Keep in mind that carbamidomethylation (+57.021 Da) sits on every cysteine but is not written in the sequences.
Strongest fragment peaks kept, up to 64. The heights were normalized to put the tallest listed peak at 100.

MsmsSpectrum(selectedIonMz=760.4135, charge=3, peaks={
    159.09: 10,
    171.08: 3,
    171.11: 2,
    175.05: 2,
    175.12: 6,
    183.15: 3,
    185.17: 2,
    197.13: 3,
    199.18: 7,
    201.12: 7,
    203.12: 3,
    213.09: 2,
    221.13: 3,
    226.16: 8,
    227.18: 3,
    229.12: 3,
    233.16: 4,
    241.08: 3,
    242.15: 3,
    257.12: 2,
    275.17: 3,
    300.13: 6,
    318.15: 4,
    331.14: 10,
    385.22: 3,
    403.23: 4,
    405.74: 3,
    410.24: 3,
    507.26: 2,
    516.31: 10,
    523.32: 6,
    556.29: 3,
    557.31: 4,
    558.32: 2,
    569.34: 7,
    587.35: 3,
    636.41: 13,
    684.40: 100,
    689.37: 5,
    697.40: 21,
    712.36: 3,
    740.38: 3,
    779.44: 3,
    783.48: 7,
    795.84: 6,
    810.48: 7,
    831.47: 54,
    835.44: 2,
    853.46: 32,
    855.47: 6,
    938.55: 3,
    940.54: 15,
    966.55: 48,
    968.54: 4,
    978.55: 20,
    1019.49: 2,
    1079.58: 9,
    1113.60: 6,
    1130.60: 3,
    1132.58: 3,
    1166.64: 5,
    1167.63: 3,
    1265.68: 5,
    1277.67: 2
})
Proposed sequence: IGCPKPSLIFSTFFPALQGAK
Estimated confidence: very high
Monoisotopic mass: 2278.2184 Da | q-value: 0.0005 | Protein match: Tryptophan--tRNA ligase, cytoplasmic (NEMVEDRAFT_v1g217048, A7ST23) | Location: 252-272 | Organism: Nematostella vectensis | Precursor neutral mass: 2278.219 Da
Ions assigned:
* 684.40 = y7
* 831.47 = y8
* 966.55 = b9
* 853.46 = b8
* 978.55 = y9
* 636.41 = internal PKPSLI
* 516.31 = y5
* 331.14 = b3
* 1079.58 = y10
* 226.16 = internal PK
* 199.18 = internal LI-28
* 201.12 = y2-17
* 1113.60 = b10
* 523.32 = internal PKPSL
* 403.23 = y4
* 557.31 = b10^2+
* 740.38 = b7
* 275.17 = y3
* 938.55 = a9
* 242.15 = internal LQ
* 227.18 = internal LI
* 385.22 = y4-18
* 410.24 = internal PKPS
* 556.29 = b5
* 587.35 = y6
* 257.12 = internal QGA
* 835.44 = b8-18
* 171.11 = b2

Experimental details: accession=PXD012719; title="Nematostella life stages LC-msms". Derived from Nematostella vectensis. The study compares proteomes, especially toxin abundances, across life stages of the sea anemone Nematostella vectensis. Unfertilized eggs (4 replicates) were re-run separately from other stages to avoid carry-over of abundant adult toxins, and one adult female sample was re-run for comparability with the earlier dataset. The protein sample was treated with trypsin for digestion. The experiment used Q Exactive as its mass spectrometer. Note that fragments of known charge are reported as if singly charged.